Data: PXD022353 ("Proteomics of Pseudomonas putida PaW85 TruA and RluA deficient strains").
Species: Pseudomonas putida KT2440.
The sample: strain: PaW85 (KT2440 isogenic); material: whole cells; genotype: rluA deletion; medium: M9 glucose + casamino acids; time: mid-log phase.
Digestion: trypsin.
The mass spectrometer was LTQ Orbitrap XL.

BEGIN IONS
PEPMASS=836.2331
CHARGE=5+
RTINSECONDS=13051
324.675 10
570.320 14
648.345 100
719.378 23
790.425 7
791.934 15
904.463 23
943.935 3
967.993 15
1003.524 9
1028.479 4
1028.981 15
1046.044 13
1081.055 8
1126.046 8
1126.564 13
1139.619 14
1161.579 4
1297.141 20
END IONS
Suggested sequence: ATLLNKPVDWTQLDHVTSAC[Carbamidomethyl]ASATPQLAAIVNAAPSAAFR
Est. probability: 0.60
Observed mass: 4176.129 Da
Fragment ions: 648.35 -> y6, 904.46 -> y9, 719.38 -> y7, 1046.04 -> b19++, 324.68 -> y6++, 1003.52 -> y10, 1126.05 -> b20++, 790.43 -> y8, 1161.58 -> b21++